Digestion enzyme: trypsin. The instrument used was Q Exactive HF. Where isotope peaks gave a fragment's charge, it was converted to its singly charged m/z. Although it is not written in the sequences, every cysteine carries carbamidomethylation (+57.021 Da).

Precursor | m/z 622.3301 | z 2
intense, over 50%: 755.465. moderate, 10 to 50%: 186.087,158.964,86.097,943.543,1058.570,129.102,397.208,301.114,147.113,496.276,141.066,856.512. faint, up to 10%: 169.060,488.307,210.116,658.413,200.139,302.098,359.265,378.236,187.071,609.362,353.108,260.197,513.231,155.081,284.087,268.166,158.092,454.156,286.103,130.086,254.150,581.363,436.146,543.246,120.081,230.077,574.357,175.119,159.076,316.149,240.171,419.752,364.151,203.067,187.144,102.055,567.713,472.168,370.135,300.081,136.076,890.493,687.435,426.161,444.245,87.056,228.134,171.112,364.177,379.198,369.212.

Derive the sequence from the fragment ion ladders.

A precursor at m/z 622.3301 with charge 2+ means a neutral mass of 1242.646 Da.

y-ion ladder, read starting at the C-terminus, from H2O plus a proton (19.018):
y1 147.113: +128.095 = K
y2 260.197: +113.084 = L/I
y3 359.265: +99.068 = V
y4 488.307: +129.042 = E
y6 658.413: +170.106 = a gap (could be A + V, or G + L/I, in either order)
y7 755.465: +97.052 = P
y8 856.512: +101.047 = T
y9 943.543: +87.031 = S
y10 1058.570: +115.027 = D
Mass difference, last y ion to MH+: 185.08 = a gap (could be A + N, or G + Q, in either order)

b ladder from the N-terminus, baseline proton = 1.007:
b2 186.087: +185.080 = a gap (could be A + N, or G + Q, in either order)
b3 301.114: +115.027 = D

What the steps support is (185.080 Da)DSTP(170.106 Da)EVLK; they leave the rest open. Each L may be isoleucine.

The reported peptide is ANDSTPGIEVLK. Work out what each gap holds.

Gap 185.080 -> AN (185.080)
Gap 170.106 -> GI (170.106)
Whole peptide: calculated 1242.646 Da, measured 1242.646.

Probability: 0.99
Assignments: 86.097 is Imm-L/I | 87.056 is Imm-N | 102.055 is Imm-E | 129.102 is y1-H2O+ | 130.086 is y1-NH3+ | 147.113 is y1+ | 155.081 is internal PG | 158.092 is a2+ | 169.060 is b2-NH3+ | 171.112 is internal GI | 186.087 is b2+ | 203.067 is internal DS | 230.077 is internal ND | 260.197 is y2+ | 268.166 is internal PGI | 284.087 is b3-NH3+ | 301.114 is b3+ | 359.265 is y3+ | 369.212 is internal TPGI | 370.135 is b4-H2O+ | 378.236 is y7++ | 397.208 is internal PGIE | 419.752 is y8-H2O++ | 472.168 is b5-NH3+ | 488.307 is y4+ | 496.276 is internal PGIEV | 609.362 is internal PGIEVL | 658.413 is y6+ | 755.465 is y7+ | 856.512 is y8+ | 943.543 is y9+ | 1058.570 is y10+